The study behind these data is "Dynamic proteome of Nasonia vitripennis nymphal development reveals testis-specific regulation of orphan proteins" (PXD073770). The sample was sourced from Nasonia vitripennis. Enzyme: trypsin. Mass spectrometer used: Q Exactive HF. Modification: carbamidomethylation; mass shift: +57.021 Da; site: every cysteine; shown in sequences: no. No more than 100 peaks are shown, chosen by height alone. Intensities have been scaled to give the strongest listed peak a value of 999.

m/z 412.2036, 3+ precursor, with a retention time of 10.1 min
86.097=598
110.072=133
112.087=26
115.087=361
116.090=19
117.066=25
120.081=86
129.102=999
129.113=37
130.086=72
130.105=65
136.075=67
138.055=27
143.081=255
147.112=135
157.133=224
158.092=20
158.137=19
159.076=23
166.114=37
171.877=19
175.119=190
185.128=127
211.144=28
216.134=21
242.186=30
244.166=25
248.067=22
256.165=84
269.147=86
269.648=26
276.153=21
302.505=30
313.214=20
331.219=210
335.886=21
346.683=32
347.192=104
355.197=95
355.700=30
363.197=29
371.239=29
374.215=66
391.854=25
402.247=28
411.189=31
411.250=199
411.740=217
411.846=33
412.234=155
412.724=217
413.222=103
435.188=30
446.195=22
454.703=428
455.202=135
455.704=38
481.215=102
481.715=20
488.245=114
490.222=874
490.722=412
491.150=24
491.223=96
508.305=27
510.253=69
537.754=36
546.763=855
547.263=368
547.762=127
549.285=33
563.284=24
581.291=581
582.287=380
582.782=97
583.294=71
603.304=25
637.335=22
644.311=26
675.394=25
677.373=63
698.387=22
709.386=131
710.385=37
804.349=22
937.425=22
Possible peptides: {"AALASCSQDRR": "confident"}
Mods: only the fixed ones
Monoisotopic mass: 1233.5884 Da
Error: +0.4 ppm
Matched intensity: 56%
Bond coverage: 6 of 10
Protein match: Protein SEC13 homolog (100115052, A0A7M7G1W8)
Position in protein: 224-234
Organism: Nasonia vitripennis
Residues whose order the peaks leave open: S5-D9
Marked peaks:
- 490.222: y8^2
- 546.763: y9^2
- 86.097: immonium L/I
- 454.703: y7^2
- 490.722: y8^2+i
- 582.287: y10^2
- 547.263: y9^2+i
- 115.087: a2
- 143.081: b2
- 157.133: int(AL-CO)
- 331.219: y2
- 175.119: y1
- 455.202: y7^2+i
- 547.762: y9^2+2i
- 185.128: int(AL)
- 481.215: y8-H2O^2
- 491.223: y8^2+2i
- 256.165: b3
- 455.704: y7^2+2i
- 129.113: immonium R
- 166.114: y2^2
- 537.754: y9-H2O^2
- 644.311: y5-NH3
- 112.087: immonium R-NH3
- 159.076: int(AS)
- 248.067: int(SC)
- 158.092: y1-NH3
- 481.715: y8-H2O^2+i
- 158.137: int(AL-CO)+i
- 116.090: a2+i